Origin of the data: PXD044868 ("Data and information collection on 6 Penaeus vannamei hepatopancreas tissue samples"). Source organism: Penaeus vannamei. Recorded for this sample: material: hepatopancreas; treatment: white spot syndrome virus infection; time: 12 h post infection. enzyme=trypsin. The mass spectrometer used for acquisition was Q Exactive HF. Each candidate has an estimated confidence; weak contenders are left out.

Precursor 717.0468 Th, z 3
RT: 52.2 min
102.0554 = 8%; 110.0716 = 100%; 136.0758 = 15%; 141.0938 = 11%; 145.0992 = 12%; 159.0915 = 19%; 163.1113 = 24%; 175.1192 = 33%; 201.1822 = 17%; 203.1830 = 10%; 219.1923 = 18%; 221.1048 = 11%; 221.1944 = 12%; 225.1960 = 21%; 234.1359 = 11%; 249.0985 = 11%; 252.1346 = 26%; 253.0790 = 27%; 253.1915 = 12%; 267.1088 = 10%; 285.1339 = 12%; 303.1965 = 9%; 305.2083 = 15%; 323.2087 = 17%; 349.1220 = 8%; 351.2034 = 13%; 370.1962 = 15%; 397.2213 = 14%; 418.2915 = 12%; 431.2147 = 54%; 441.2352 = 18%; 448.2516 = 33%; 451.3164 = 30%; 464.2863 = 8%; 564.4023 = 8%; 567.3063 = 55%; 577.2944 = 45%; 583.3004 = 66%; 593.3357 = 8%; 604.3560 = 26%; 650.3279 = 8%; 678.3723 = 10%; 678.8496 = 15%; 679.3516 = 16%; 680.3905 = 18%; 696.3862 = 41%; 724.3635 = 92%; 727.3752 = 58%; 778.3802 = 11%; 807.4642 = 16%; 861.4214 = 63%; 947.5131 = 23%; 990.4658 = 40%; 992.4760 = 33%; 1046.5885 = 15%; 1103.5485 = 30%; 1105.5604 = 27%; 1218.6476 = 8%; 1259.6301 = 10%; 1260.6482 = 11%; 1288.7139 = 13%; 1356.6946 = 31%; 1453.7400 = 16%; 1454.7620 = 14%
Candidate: (itraq8)-YDLPPGVLEHFETATR
Assignment confidence: secure
Modified residues: an iTRAQ 8-plex tag on the N-terminus
Elemental formula: C91[13C]7H149N24[15N]O29
Precursor mass error: +1.3 ppm
Matched intensity: 61%
Cleavages seen: 12 of 15
Observed mass: 2148.119 Da
Order not shown by the fragments: Y1-D2, T13-T15
Fragment ions: 102.0554 is E immonium, 110.0716 is H immonium, 136.0758 is Y immonium, 175.1192 is y1, 249.0985 is int EH-H2O, 252.1346 is int PPG, 267.1088 is int EH, 285.1339 is int HF, 351.2034 is int PPGV, 431.2147 is y7++, 448.2516 is y4, 464.2863 is int PPGVL, 577.2944 is y5, 583.3004 is b2, 678.3723 is b3-H2O, 678.8496 is y12++, 679.3516 is y12++ 13C, 696.3862 is b3, 724.3635 is y6, 727.3752 is y13++, 861.4214 is y7, 947.5131 is b6, 990.4658 is y8, 1046.5885 is b7, 1103.5485 is y9, 1259.6301 is y11, 1288.7139 is b9, 1356.6946 is y12, 1453.7400 is y13